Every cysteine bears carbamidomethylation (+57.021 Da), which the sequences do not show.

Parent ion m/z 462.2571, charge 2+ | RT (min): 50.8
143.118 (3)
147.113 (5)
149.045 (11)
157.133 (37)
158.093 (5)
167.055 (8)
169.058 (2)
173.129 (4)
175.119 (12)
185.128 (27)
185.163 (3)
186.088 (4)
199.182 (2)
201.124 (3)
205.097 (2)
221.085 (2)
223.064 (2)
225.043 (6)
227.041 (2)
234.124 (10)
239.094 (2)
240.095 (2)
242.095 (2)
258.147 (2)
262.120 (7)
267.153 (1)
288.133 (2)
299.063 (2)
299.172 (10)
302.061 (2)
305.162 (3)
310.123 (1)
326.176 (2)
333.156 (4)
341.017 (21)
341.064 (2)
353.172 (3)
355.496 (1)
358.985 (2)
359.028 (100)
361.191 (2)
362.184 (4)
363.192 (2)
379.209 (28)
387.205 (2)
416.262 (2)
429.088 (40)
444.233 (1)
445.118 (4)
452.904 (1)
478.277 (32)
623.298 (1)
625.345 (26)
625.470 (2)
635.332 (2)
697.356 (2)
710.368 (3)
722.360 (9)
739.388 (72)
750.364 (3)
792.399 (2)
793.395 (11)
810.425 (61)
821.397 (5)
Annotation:
y1 +R	175.119
y3 +GF	379.209
y4 +V	478.277
y5 +F	625.345
y6 +N	739.388
y7 +A	810.425
b2 +IA	185.128
b3 +N	299.172
y1-NH3	158.093
y2-NH3	305.162
y3-NH3	362.184
y6-NH3	722.360
y7-NH3	793.395
a2	157.133
internal AN	186.088
internal GF	205.097
internal NF-CO	234.124
internal NF	262.120
internal ANF	333.156
Assignment: IANFVGFR
Probability: 99%
PTMs: none | Formula: C44H66N12O10 | Precursor error: -3.1 ppm | Explained intensity: 57% | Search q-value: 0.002 | Protein's organism: Mus musculus

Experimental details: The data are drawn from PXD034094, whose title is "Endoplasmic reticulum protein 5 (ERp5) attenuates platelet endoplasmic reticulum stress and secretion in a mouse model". The sample analysed here came from Mus musculus. The enzyme used for digestion was trypsin. Fragmentation: HCD; instrument: Q Exactive HF.